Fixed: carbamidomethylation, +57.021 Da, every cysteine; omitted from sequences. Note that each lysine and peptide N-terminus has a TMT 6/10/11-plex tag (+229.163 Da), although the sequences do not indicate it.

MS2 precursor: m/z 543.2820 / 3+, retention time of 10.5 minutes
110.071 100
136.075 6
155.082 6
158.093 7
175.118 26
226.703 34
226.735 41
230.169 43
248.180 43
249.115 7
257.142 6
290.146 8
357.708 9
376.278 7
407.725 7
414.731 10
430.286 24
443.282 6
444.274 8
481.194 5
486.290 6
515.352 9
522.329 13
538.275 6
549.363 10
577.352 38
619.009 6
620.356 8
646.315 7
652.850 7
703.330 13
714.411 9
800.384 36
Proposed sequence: VTFHNPGVQEDR, secure, 99%
Modifications: only the fixed ones
Calculated mass: 1626.8317 Da
Precursor error: -4.6 ppm
Explained intensity: 61%
Bond coverage: 8 of 11
Order not shown by the fragments: V1-T2, V8-E10
Peak assignments: 110.071: immonium H; 155.082: PG internal; 158.093: y1-NH3; 175.118: y1; 230.169: intact tag; 290.146: y2; 357.708: b4^2; 414.731: b5^2; 430.286: b2; 549.363: a3; 577.352: b3; 646.315: y5; 703.330: y6; 714.411: b4; 800.384: y7

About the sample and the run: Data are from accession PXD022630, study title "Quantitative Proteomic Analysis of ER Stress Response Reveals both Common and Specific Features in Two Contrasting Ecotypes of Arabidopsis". Source species: Arabidopsis thaliana. Sample conditions: material: whole seedlings. Digestion: trypsin. Mass spectrometer Q Exactive, fragmentation HCD.